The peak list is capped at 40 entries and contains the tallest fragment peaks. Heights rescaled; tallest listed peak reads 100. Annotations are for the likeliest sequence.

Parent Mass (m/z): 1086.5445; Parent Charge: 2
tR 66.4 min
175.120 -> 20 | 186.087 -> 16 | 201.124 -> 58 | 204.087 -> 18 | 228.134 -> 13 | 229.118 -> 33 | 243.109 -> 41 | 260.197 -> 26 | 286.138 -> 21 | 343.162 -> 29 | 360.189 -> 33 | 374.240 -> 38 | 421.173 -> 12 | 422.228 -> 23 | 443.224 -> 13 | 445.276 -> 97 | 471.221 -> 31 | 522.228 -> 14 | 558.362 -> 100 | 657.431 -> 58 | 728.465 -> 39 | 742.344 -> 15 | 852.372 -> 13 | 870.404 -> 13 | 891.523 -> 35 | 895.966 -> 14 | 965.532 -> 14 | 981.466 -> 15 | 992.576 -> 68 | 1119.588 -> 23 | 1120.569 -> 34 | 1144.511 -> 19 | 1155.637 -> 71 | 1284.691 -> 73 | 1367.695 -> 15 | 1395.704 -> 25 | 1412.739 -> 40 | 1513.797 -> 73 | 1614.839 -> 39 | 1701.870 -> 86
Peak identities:
186.087  int(GQ)
201.124  a2
228.134  int(NL)
229.118  b2
243.109  int(GGQ)
260.197  y2
286.138  b3
343.162  b4
374.240  y3
421.173  int(QEY)
443.224  a5
445.276  y4
471.221  b5
558.362  y5
657.431  y6
728.465  y7
742.344  b8-H2O
870.404  b9-H2O
891.523  y8
992.576  y9
1155.637  y10
1284.691  y11
1395.704  y12-NH3
1412.739  y12
1513.797  y13
1614.839  y14
1701.870  y15
Likeliest peptide: DLGGQSTTQEYTYAVIANLK (99%)
Mods: none; Formula: C95H150N24O34; Calculated monoisotopic mass: 2171.0746 Da; Precursor mass error: -0.1 ppm; Matched intensity: 82%; Bonds covered: 17 of 19; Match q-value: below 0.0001; Organism: Diaphorina citri; Observed mass: 2171.074 Da

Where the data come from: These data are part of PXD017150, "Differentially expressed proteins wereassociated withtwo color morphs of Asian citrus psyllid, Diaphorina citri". The sample was taken from Diaphorina citri. Digestion enzyme: trypsin. Acquired on Q Exactive.